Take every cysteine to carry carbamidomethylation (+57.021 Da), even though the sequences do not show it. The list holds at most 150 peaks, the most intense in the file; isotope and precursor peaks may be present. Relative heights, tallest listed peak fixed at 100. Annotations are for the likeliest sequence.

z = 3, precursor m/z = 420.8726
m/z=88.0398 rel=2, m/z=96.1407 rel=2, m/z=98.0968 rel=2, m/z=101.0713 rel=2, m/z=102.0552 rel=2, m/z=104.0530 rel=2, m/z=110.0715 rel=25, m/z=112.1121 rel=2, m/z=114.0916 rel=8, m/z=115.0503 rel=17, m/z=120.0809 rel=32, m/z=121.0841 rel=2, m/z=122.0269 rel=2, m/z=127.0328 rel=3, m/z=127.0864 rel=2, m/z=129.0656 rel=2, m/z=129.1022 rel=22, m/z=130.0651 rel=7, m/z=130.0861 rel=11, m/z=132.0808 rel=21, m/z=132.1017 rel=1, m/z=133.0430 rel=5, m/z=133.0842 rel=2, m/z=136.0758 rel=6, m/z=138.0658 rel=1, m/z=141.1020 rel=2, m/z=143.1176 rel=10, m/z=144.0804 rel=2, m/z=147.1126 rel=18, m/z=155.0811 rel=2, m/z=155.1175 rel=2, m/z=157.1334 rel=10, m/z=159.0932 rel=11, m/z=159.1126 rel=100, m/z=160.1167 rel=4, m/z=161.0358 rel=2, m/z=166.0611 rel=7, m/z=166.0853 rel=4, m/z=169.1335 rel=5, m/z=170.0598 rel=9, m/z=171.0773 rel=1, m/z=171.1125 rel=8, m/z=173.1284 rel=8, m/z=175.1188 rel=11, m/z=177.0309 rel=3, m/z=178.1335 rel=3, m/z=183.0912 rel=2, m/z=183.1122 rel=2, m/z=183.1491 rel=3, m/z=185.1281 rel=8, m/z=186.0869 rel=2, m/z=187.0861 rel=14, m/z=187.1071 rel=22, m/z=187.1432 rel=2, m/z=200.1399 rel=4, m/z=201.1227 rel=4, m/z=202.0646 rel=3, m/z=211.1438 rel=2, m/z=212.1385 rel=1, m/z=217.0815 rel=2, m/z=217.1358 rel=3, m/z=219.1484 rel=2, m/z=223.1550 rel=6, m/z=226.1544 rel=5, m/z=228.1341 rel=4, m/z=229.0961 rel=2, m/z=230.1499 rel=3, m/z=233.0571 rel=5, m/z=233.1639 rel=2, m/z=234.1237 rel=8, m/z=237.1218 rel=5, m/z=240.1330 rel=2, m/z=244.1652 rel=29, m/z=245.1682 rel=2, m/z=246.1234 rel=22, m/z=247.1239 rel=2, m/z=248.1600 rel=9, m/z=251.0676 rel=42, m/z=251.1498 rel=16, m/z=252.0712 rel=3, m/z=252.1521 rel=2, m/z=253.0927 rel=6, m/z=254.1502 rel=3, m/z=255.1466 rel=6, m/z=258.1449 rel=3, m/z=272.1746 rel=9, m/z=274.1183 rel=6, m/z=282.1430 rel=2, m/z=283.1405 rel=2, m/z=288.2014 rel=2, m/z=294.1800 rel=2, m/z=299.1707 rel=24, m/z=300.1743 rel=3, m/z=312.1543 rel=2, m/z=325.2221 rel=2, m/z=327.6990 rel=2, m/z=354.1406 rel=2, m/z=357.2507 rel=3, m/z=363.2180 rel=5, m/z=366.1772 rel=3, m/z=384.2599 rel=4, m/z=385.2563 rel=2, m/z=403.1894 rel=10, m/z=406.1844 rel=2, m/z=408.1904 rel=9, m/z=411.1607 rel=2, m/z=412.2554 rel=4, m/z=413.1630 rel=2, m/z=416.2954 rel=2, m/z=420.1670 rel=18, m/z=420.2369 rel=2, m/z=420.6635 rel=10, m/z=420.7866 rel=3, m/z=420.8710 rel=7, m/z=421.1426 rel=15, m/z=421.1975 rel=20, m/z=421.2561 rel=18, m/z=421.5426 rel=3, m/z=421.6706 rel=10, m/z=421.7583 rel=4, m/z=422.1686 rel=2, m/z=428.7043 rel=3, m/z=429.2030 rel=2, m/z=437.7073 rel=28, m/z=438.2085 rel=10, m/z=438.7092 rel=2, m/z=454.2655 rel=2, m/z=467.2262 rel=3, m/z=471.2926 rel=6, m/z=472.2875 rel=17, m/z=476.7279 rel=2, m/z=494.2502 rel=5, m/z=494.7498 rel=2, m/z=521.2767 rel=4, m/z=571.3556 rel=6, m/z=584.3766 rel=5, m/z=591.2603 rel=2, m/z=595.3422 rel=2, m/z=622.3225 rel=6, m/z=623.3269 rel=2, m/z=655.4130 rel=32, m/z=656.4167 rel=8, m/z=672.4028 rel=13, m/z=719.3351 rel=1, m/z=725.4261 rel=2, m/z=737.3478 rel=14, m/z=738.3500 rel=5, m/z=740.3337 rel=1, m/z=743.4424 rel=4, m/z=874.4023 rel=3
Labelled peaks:
- y1 +K, 147.1126
- y2 +T, 248.1600
- y3 +C, 408.1904
- y4 +L, 521.2767
- y5 +T, 622.3225
- y6 +D, 737.3478
- y7 +H, 874.4023
- y7²⁺, 437.7073
- y8²⁺ +L, 494.2502
- b2 +SW, 274.1183
- b6, 740.3337
- y1-H2O, 129.1022
- y1-NH3, 130.0861
- y2-H2O, 230.1499
- y6-H2O, 719.3351
- y7-H2O²⁺, 428.7043
- a2, 246.1234
- precursor³⁺, 420.8710
- internal-HDT, 354.1406
- internal-LHD, 366.1772
- internal-LHDT, 467.2262
- immonium D, 88.0398
- immonium H, 110.0715
- immonium C(cam), 133.0430
- immonium W, 159.0932
- a2 iso1, 247.1239
- y7-H2O²⁺ iso1, 429.2030
- y7²⁺ iso1, 438.2085
- y7²⁺ iso2, 438.7092
- y8²⁺ iso1, 494.7498
- y5 iso1, 623.3269
- y6 iso1, 738.3500
Suggested sequence: SWLHDTLCTK
Match probability: 0.99
Not ruled out: n/a
Modified residues: only the fixed ones
Cleavages seen: 8 of 9
Precursor neutral mass: 1259.596 Da
Order not fixed by the main ion series: S1-W2

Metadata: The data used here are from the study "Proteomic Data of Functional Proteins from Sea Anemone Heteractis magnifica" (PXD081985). Proteins of the sea anemone Heteractis magnifica tentacle and column were profiled by integrating transcriptome and shotgun proteomics to catalogue venom and functional protein families. This deposit holds tissue proteome runs; the tissues were compared descriptively. Tissue lysed in urea buffer with protease inhibitors, 10 kDa ultrafiltration, TCEP reduction, iodoacetamide alkylation, acetone precipitation, trypsin digestion, C18 desalting; Easy-nanoLC 1200 with Q Exactive Plus, positive mode, HCD data-dependent acquisition. The sample: organism: Heteractis magnifica; material: tentacle tissue. Proteins were proteolysed with trypsin. Which fragmentation method? HCD.